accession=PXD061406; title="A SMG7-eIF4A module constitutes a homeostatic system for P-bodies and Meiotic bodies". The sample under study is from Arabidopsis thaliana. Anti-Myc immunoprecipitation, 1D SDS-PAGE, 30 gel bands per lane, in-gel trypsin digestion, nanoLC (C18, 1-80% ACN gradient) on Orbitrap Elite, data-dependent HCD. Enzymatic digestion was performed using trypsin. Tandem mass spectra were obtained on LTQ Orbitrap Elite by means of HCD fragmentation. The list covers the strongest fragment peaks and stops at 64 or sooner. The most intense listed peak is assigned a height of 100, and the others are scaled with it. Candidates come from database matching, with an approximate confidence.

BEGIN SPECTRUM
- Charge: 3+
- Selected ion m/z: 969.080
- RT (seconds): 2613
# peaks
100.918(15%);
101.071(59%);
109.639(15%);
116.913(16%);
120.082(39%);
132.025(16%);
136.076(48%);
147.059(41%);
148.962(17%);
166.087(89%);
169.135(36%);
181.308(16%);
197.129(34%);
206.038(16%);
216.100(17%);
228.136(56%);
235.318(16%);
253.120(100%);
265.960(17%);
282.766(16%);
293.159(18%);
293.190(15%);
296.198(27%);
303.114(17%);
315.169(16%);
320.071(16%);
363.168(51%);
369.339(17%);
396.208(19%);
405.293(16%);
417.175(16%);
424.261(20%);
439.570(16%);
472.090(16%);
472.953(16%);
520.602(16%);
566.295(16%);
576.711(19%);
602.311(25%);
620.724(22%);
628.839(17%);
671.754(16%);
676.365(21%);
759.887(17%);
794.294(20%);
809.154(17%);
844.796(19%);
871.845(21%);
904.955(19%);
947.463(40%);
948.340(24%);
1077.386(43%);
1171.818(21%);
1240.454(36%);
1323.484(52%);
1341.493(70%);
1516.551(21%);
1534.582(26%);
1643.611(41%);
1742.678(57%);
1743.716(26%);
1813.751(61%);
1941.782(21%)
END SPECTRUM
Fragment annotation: 166.09 -> y1 | 253.12 -> y2 | 676.37 -> y6 | 948.34 -> b8 | 1077.39 -> b9 | 1240.45 -> b10 | 620.72 -> b10++ | 1341.49 -> b11 | 1643.61 -> b13 | 1742.68 -> b14 | 871.85 -> b14++ | 1941.78 -> b16 | 363.17 -> y3-H2O | 947.46 -> y10-NH3 | 1323.48 -> b11-H2O | 169.14 -> internal PV-CO | 197.13 -> internal PV | 216.10 -> internal QS | 228.14 -> internal QV | 296.20 -> internal PVV | 303.11 -> internal C[Propionamide]Q | 315.17 -> internal VQS | 424.26 -> internal PVVQ | 101.07 -> Q immonium | 120.08 -> F immonium | 136.08 -> Y immonium
Top candidate: SDEYNSHDEYTC[Propionamide]QVAQGSGSPVVQSF
Match confidence: probable
Formula: C122H177N33O48S
Measured neutral mass: 2904.218 Da